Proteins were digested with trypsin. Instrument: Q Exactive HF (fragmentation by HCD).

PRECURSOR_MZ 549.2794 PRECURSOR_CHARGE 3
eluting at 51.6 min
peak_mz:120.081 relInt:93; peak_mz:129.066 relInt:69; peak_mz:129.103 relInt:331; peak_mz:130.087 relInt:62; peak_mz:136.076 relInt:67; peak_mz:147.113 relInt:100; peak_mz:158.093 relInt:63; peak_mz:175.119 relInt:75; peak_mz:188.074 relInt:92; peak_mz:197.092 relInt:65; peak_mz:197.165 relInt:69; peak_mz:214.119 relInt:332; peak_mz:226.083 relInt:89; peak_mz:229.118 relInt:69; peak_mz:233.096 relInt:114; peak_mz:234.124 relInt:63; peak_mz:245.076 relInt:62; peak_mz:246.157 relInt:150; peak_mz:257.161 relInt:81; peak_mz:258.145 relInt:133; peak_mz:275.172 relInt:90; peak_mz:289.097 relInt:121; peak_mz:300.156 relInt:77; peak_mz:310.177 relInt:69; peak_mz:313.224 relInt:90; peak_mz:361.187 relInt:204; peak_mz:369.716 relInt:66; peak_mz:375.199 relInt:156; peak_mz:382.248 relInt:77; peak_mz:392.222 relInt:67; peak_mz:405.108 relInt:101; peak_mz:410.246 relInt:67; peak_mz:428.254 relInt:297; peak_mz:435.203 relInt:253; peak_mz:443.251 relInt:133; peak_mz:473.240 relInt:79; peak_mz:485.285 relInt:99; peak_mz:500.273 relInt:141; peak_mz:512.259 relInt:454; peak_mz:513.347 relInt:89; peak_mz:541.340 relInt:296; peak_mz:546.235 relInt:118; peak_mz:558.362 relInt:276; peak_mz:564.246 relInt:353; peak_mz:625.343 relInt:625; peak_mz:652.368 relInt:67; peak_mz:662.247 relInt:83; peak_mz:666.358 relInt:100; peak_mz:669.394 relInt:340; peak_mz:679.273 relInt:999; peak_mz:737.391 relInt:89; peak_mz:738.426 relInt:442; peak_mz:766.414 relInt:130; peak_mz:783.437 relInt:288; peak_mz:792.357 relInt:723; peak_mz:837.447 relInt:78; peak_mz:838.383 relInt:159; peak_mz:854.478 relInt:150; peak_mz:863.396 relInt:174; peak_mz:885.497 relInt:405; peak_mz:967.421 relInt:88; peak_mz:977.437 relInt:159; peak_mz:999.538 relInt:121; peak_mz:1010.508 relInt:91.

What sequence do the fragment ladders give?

Neutral precursor mass: 1644.816 Da, from m/z 549.2794 at charge 3+.

We read the y series from the C-terminus, starting from water plus a proton (19.018):
y1 147.113: +128.095 = K
y2 275.172: +128.059 = Q
y3 435.203: +160.031 = C(+57.02)
y4 564.246: +129.043 = E
y5 679.273: +115.027 = D
y6 792.357: +113.084 = L/I
y7 863.396: +71.039 = A
y8 977.437: +114.041 = N
How far from the last y ion to MH+? 668.39 = an unresolved gap

From a start of one proton (1.007), the b ions read from the N-terminal end:
b ion 313.224: +312.217 = a gap consistent with R + R
b ion 428.254: +115.030 = D
b ion 541.340: +113.086 = L/I
b ion 669.394: +128.054 = Q
b ion 783.437: +114.043 = N
b ion 854.478: +71.041 = A

The steps fix [gap 312.217]DLQNALDEC(cam)QK, where a mass stands for residues that they leave open. Read L as L or I.

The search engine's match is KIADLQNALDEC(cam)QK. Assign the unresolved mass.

- KIA: calculated 312.216, observed 312.217
The whole peptide comes to 1644.814 Da, against 1644.816 measured.

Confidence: 0.99
Ions assigned: 129.103 is y1-H2O, 130.087 is y1-NH3, 147.113 is y1, 229.118 is int(DL), 245.076 is int(DE), 257.161 is y2-H2O, 258.145 is y2-NH3, 275.172 is y2, 289.097 is int(C(cam)Q), 300.156 is int(IAD), 313.224 is b3, 392.222 is b7^2+, 405.108 is int(DEC(cam)), 428.254 is b4, 435.203 is y3, 541.340 is b5, 546.235 is y4-H2O, 564.246 is y4, 652.368 is b6-NH3, 662.247 is y5-NH3, 669.394 is b6, 679.273 is y5, 766.414 is b7-NH3, 783.437 is b7, 792.357 is y6, 837.447 is b8-NH3, 854.478 is b8, 863.396 is y7, 977.437 is y8
Likely also present: VNFLLHEAR (2+, m/z 549.81): 175.119 is y1, 214.119 is b2, 246.157 is y2, 361.187 is b3, 375.199 is y3, 512.259 is y4, 625.343 is y5, 738.426 is y6, 885.497 is y7, 999.538 is y8